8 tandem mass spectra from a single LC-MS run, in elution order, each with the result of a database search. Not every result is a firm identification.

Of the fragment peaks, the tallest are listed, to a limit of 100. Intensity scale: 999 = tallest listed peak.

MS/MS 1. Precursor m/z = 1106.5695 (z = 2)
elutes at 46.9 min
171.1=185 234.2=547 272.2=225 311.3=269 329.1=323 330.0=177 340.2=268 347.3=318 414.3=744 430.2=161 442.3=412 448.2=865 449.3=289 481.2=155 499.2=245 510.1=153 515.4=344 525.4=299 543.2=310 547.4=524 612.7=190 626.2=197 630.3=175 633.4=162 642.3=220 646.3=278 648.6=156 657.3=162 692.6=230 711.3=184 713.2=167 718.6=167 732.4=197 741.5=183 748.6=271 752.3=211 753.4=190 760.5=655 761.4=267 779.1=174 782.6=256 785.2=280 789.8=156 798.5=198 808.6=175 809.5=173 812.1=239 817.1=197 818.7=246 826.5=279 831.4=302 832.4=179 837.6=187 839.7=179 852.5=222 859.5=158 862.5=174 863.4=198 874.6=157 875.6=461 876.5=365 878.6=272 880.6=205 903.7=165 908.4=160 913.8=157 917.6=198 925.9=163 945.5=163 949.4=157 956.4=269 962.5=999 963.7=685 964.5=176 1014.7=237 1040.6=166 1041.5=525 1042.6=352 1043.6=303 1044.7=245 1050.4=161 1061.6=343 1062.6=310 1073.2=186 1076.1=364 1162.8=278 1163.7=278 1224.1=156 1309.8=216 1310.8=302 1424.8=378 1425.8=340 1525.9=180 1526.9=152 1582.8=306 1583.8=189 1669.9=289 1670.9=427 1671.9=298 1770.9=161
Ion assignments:
  234.2 y2
  347.3 y3
  448.2 y4
  547.4 y5
  760.5 y7
  875.6 y8
  962.5 y9
  1061.6 y10
  1162.8 y11
  1309.8 y12
  1424.8 y13
  1525.9 y14
  1582.8 y15
  1669.9 y16
  1770.9 y17
  171.1 b2
  272.2 b3
  329.1 b4
  442.3 b5
  543.2 b6
  630.3 b7
  1050.4 b11
  945.5 y9-NH3
  525.4 b6-H2O
  414.3 a5
  515.4 a6
  646.3 y6 or y12-H2O²⁺
  449.3 y4 M+1
  761.4 y7 M+1
  963.7 y9 M+1
  1425.8 y13 M+1
  1526.9 y14 M+1
  1583.8 y15 M+1
Peptide: GITGLTSGTDFTVSN[+0.9840]NVVTISK (0.50); or GITGLTSGTDFTVSNN[+0.9840]VVTISK (0.45)
These differ only in where the modification sits.
Neutral mass: 2211.124 Da

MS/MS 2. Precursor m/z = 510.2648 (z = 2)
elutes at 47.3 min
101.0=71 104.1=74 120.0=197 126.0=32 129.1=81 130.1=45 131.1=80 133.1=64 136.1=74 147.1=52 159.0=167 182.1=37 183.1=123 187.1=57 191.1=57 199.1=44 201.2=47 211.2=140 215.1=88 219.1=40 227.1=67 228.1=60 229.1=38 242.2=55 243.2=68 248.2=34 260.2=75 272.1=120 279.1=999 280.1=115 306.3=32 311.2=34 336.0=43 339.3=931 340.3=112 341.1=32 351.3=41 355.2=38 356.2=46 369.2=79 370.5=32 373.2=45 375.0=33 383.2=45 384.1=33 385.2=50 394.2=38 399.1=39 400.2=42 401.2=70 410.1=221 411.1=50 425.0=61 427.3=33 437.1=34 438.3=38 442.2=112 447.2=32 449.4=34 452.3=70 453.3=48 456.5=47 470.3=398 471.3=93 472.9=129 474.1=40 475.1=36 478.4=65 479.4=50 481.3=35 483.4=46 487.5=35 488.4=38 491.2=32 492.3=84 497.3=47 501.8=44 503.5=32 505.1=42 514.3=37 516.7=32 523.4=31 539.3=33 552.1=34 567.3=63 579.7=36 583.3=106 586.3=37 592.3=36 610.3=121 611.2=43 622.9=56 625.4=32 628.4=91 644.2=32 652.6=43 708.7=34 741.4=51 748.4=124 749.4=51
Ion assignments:
  182.1 y1
  279.1 y2
  410.1 y3
  748.4 y6
  159.0 b2
  272.1 b3
  369.2 b4
  610.3 b6
  741.4 b7
  592.3 b6-H2O
  131.1 a2
  104.1 immonium M
  136.1 immonium Y
  411.1 y3 M+1
  611.2 b6 M+1
  749.4 y6 M+1
Peptide: SAIPIQMPY (0.95)
Explained intensity: 28%
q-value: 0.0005
Neutral mass: 1018.515 Da

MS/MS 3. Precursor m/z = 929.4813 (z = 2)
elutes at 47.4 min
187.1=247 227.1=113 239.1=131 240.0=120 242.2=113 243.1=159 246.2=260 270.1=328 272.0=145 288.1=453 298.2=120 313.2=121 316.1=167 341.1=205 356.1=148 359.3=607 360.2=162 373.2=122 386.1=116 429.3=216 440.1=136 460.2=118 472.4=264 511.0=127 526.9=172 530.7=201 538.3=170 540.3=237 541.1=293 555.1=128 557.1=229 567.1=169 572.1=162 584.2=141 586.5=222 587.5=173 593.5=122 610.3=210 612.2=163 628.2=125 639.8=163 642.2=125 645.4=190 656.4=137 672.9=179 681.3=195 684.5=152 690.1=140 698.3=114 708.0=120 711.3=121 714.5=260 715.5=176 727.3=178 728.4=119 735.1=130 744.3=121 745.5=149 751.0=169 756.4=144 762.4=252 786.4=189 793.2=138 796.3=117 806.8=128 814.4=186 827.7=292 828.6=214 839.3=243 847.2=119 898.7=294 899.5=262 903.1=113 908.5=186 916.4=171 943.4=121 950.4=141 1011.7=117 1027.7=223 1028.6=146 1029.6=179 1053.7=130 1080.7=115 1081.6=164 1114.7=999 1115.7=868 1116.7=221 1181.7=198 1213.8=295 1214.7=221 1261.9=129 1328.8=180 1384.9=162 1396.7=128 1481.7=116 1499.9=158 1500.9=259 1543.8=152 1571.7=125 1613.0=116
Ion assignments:
  246.2 y2
  472.4 y4
  586.5 y5
  714.5 y6
  827.7 y7
  898.7 y8
  1027.7 y9
  1114.7 y10
  1213.8 y11
  1384.9 y13
  1499.9 y14
  288.1 b3
  645.4 b7
  744.3 b8
  1613.0 b16
  270.1 b3-H2O
  341.1 b4-H2O
  727.3 b8-NH3
  814.4 b9-NH3
  943.4 b10-NH3
  359.3 b4 or y3
  1028.6 y9 M+1
  1115.7 y10 M+1
  1214.7 y11 M+1
Peptide: ATDAN[+0.9840]GNVSEALQNIIVK (0.95)
Explained intensity: 37%
Neutral mass: 1856.948 Da

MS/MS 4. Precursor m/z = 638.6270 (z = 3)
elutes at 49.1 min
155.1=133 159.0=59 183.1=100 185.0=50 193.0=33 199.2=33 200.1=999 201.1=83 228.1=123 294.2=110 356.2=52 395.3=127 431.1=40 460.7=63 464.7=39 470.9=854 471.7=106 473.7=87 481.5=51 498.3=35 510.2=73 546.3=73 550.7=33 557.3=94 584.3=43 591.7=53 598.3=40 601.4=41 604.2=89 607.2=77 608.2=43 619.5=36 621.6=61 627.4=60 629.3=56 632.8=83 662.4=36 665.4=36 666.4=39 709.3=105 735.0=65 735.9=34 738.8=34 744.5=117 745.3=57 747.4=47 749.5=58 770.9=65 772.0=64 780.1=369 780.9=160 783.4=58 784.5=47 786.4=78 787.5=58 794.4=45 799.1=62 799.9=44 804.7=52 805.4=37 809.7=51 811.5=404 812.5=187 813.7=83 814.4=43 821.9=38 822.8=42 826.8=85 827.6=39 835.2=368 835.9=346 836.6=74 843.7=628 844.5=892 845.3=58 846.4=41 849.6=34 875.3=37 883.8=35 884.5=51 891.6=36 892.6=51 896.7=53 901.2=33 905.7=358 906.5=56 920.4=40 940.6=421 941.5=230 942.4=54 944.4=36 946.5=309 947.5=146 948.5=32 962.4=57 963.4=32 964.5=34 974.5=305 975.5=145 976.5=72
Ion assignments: -
Peptide: no confident match
Neutral mass: 1912.859 Da

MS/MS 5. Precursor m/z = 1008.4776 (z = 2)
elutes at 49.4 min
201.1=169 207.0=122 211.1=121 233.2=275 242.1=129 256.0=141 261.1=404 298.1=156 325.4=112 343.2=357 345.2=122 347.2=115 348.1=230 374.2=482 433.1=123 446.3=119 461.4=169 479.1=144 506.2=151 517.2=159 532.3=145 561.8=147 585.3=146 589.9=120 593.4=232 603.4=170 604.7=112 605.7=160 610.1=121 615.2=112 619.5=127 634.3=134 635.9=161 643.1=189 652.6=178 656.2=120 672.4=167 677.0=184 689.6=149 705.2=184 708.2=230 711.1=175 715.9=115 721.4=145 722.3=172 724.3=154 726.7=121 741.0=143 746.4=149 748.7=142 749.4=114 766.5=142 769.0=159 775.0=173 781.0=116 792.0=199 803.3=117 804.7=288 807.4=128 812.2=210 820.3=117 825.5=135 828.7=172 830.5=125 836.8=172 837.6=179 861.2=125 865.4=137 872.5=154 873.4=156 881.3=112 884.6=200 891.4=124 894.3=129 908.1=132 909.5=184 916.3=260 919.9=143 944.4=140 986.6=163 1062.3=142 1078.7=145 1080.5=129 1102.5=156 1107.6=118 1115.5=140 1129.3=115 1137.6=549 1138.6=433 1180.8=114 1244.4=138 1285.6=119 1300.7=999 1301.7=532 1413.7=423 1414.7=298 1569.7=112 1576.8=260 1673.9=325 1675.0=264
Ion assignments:
  446.3 y4
  593.4 y5
  722.3 y6
  1080.5 y9
  1137.6 y10
  1300.7 y11
  1413.7 y12
  1576.8 y13
  1673.9 y14
  837.6 y14²⁺
  343.2 b4
  603.4 b6
  891.4 y7-NH3
  325.4 b4-H2O
  585.3 b6-H2O
  1138.6 y10 M+1
  1301.7 y11 M+1
  1414.7 y12 M+1
  1675.0 y14 M+1
Peptide: AAISPYIYGGN[+0.9840]WEFNNAK (0.85)
Explained intensity: 31%
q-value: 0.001
Neutral mass: 2014.941 Da

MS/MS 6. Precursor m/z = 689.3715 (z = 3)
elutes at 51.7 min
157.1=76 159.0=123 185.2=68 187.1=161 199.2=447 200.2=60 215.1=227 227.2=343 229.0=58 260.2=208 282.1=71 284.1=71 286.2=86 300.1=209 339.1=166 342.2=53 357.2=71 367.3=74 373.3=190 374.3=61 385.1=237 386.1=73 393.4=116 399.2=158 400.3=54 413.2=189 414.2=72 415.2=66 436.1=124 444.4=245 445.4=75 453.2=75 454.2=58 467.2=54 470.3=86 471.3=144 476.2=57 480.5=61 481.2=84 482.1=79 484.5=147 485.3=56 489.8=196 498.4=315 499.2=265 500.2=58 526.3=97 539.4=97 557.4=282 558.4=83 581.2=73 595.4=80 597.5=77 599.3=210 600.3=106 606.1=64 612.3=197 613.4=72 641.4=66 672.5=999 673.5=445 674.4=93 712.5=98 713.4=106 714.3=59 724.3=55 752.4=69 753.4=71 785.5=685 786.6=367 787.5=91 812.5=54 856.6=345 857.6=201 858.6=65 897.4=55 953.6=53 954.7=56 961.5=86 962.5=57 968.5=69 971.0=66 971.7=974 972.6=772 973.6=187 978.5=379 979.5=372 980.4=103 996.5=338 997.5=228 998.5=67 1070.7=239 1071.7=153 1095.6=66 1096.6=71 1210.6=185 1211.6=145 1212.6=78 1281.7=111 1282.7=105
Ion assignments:
  260.2 y2
  373.3 y3
  444.4 y4
  557.4 y5
  672.5 y6
  785.5 y7
  393.4 y7²⁺
  856.6 y8
  971.7 y9
  1070.7 y10
  227.2 b2
  284.1 b3
  399.2 b4
  498.4 b5
  612.3 b6
  996.5 b10
  1095.6 b11
  1210.6 b12
  1281.7 b13
  953.6 y9-H2O
  595.4 b6-NH3
  978.5 b10-H2O
  489.8 b10-H2O²⁺
  199.2 a2
  470.3 a5
  539.4 y5-H2O or b11-H2O²⁺
  374.3 y3 M+1
  400.3 b4 M+1
  445.4 y4 M+1
  558.4 y5 M+1
  613.4 b6 M+1
  673.5 y6 M+1
  786.6 y7 M+1
  857.6 y8 M+1
  972.6 y9 M+1
  997.5 b10 M+1
  1071.7 y10 M+1
  1211.6 b12 M+1
  1282.7 b13 M+1
Peptide: LLGDVNGD[-18.0106]ETVDAIDLAILK (0.60); or LLGDVNGDE[-18.0106]TVDAIDLAILK (0.15); or LLGDVNGDET[-18.0106]VDAIDLAILK (0.10)
These differ only in where the modification sits.
Neutral mass: 2065.093 Da

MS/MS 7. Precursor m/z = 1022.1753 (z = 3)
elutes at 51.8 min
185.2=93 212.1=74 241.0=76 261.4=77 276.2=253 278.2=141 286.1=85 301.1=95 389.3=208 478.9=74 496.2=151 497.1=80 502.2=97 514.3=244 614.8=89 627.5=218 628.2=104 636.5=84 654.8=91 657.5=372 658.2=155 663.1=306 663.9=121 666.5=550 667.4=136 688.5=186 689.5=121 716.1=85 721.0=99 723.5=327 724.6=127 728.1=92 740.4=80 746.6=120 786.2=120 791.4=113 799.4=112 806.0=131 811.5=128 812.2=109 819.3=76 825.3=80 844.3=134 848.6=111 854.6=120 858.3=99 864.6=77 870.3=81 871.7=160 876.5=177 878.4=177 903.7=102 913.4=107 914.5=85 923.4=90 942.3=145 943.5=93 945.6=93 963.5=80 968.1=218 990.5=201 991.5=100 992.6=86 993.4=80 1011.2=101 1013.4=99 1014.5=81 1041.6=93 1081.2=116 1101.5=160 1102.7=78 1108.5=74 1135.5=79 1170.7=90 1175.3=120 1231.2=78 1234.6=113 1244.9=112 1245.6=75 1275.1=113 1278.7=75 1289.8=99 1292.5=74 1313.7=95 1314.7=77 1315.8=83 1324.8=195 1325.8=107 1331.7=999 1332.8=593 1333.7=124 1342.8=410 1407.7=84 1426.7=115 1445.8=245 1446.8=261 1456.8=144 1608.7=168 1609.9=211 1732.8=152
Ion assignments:
  276.2 y2
  389.3 y3
  688.5 y6
  876.5 y8
  990.5 y9
  1234.6 y11
  1331.7 y12
  666.5 y12²⁺
  1445.8 y13
  723.5 y13²⁺
  1608.7 y14
  514.3 b6
  871.7 b9
  1041.6 b11
  1342.8 b14
  1732.8 b17
  1313.7 y12-H2O
  212.1 b3-H2O
  1324.8 b14-H2O
  663.1 b14-H2O²⁺
  1170.7 b12 or y21²⁺
  991.5 y9 M+1
  1325.8 b14-H2O M+1
  1332.8 y12 M+1
  1446.8 y13 M+1
Peptide: AGTVGQPLFGIETAIYNPDENGMGEIITR via the M+1 peak (0.99)
Explained intensity: 43%
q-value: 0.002
Neutral mass: 3063.504 Da (M+1 peak)

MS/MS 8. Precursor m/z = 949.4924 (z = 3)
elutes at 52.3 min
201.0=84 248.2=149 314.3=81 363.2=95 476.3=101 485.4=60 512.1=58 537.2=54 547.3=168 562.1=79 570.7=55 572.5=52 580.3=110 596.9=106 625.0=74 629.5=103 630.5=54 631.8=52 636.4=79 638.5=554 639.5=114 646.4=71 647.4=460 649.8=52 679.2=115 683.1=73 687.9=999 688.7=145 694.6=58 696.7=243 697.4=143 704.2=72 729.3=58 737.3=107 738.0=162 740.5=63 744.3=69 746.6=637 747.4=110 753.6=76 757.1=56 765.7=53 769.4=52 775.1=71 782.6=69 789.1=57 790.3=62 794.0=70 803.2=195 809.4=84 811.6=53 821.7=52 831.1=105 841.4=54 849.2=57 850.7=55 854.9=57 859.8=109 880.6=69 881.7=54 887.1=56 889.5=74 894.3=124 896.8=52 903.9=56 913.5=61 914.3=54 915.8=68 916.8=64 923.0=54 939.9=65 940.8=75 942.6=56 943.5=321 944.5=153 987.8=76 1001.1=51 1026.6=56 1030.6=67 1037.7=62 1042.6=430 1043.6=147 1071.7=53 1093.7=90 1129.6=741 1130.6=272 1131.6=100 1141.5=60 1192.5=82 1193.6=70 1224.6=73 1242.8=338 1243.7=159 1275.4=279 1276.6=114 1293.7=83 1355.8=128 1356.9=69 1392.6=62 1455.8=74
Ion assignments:
  248.2 y2
  363.2 y3
  476.3 y4
  547.3 y5
  646.4 y6
  943.5 y9
  1042.6 y10
  1129.6 y11
  1242.8 y12
  1355.8 y13
  580.3 b5
  1192.5 b11
  596.9 b11²⁺
  1293.7 b12
  647.4 b12²⁺
  1392.6 b13
  696.7 b13²⁺
  746.6 b14²⁺
  803.2 b15²⁺
  859.8 b16²⁺
  1001.1 b19²⁺
  629.5 y6-NH3
  638.5 b12-H2O²⁺
  687.9 b13-H2O²⁺
  737.3 a7 or b14-H2O²⁺
  630.5 y6-NH3 M+1
  944.5 y9 M+1
  1043.6 y10 M+1
  1130.6 y11 M+1
  1193.6 b11 M+1
  1243.7 y12 M+1
  1356.9 y13 M+1
Peptide: EDATYANKEAVTVVLLSVD[-18.0106]EAVALDTK (0.60); or EDATYANKEAVTVVLLSVDE[-18.0106]AVALDTK (0.25)
These differ only in where the modification sits.
Neutral mass: 2845.455 Da

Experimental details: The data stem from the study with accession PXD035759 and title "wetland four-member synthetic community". Experimental condition: organism: Ruminiclostridium cellulolyticum + Desulfovibrio vulgaris + Methanospirillum hungatei + Methanosaeta concilii; strain: H10 + Hildenborough + JF-1 + GP6; material: cells (quad-culture cell pellet); medium: modified VM medium with 10 g/L cellulose. Digestion protease: trypsin. The peptide ions were fragmented by HCD; the mass spectrometer was LTQ Orbitrap Elite. Fragment masses are of low resolution, good to about 0.5 m/z.